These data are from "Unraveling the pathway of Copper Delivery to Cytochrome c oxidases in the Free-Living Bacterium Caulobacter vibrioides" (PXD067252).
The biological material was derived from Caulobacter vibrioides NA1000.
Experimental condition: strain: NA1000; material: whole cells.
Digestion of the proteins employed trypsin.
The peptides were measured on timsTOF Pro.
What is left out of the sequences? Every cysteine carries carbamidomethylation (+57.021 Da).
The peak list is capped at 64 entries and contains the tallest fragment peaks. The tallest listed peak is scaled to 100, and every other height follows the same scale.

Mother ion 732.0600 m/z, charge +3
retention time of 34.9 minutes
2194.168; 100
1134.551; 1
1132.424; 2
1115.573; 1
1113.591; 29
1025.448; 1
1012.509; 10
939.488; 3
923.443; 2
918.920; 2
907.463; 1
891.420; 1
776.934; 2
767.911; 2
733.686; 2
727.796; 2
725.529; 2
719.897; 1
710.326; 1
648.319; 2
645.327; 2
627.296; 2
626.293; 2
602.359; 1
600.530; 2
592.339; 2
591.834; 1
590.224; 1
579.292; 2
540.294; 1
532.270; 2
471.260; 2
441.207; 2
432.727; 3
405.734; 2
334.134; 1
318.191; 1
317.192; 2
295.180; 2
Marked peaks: 317.192 = y3, 471.260 = b8^2+, 591.834 = b10^2+, 592.339 = b10^2+ 13C, 626.293 = y7-NH3, 719.897 = b13^2+, 767.911 = b14-NH3^2+, 939.488 = b18^2+, 1012.509 = y11, 2194.168 = precursor
Best candidate: RRLEEGLSQLAGQIPGGDAAR
Confidence in the match: low, 60%
Observed mass: 2193.158 Da